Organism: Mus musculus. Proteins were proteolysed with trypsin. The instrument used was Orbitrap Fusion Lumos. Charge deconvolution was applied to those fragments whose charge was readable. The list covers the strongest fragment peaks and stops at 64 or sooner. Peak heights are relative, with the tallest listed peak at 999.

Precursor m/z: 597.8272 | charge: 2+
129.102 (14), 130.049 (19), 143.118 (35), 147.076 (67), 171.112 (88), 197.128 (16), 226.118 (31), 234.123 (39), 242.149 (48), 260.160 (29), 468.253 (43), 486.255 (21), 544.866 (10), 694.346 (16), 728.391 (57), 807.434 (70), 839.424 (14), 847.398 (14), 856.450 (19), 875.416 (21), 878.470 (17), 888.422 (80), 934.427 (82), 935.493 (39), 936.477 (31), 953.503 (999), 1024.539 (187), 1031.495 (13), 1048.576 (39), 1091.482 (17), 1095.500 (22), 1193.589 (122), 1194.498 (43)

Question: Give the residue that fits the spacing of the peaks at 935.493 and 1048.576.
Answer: They sit 113.083 apart, and that matches leucine or isoleucine (L/I) (residue mass 113.084).

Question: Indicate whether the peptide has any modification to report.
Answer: Negative.

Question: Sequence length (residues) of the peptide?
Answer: Residue count: 11.

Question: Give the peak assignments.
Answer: 147.076 [y1]; 260.160 [y2]; 486.255 [y4]; 728.391 [y6]; 856.450 [y7]; 953.503 [y8]; 1024.539 [y9]; 171.112 [b2]; 242.149 [b3]; 935.493 [b9]; 468.253 [b9^2+]; 1048.576 [b10]; 130.049 [y1-NH3]; 839.424 [y7-NH3]; 936.477 [y8-NH3]; 143.118 [a2]; 226.118 [PQ internal]; 694.346 [PQNKPE internal]

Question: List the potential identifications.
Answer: GLAPQNKPELQ 99%

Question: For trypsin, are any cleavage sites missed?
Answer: It has none.

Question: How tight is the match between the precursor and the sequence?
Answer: Calculated m/z: 597.8275; error: -0.5 ppm.

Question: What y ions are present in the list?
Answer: y1, y2, y4, y6, y7, y8 and y9.